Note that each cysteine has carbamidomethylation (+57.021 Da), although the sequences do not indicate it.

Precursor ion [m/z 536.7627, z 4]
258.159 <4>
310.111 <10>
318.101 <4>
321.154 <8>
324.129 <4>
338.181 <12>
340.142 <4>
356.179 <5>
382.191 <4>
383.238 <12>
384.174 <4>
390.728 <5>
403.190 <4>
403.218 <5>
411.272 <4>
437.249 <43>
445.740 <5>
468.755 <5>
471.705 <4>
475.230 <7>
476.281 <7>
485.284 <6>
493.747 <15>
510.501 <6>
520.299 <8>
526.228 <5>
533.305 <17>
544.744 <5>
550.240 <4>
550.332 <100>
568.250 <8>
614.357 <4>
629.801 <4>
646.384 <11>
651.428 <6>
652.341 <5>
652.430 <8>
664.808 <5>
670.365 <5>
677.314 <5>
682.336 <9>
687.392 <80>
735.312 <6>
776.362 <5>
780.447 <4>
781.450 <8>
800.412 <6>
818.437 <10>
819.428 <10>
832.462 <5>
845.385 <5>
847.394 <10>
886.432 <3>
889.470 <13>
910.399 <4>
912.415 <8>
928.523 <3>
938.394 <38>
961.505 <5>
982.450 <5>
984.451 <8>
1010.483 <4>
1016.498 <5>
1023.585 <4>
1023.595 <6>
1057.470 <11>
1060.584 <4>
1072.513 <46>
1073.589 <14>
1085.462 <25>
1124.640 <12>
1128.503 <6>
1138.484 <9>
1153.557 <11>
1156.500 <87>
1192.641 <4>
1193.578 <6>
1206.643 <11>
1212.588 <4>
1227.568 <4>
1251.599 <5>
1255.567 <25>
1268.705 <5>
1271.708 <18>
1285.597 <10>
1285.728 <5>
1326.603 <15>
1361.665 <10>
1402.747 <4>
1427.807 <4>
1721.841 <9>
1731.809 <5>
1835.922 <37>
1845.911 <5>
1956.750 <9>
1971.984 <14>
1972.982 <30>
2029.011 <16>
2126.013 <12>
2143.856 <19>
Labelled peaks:
y2: 338.18
y3: 437.25
y4: 550.33
y5: 687.39
y6: 818.44
y7: 889.47
y10: 1206.64
y14: 1721.84
y16: 1971.98
y16 4+: 493.75
y17: 2029.01
b3: 310.11
b8: 938.39
b9: 1085.46
b10: 1156.50
b11: 1255.57
b12: 1326.60
y2-NH3: 321.15
y4-NH3: 533.31
y5-NH3: 670.37
b10-H2O: 1138.48
b15-H2O 2+: 845.39
a8: 910.40
a9: 1057.47
a10: 1128.50
a11: 1227.57
precursor 2+: 1072.51
int AMH: 340.14
int MHL: 382.19
y16 isotope: 1972.98
Suggested sequence: DGHLDRDEFAVAMHLVYR
Estimated confidence: 99%
Next best: none found
Modified residues: none | Calculated monoisotopic mass: 2143.0269 Da | Precursor mass error: -2.4 ppm | Share of listed intensity explained: 58% | Bonds covered: 13 of 17 | Observed mass: 2143.022 Da | Order not shown by the fragments: D5-E8, Y17-R18

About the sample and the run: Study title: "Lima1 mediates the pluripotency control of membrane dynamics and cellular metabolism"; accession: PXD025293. The analysed material came from Mus musculus. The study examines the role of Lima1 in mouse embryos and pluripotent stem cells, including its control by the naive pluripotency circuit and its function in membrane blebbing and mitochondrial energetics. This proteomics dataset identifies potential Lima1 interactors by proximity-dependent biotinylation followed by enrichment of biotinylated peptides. Sample details: treatment: proximity-dependent biotinylation of Lima1 interactors; extract: anti-biotin antibody enrichment of biotinylated peptides. The peptides come from proteins digested with trypsin. MS instrument: timsTOF Pro. Charge deconvolution was applied to those fragments whose charge was readable.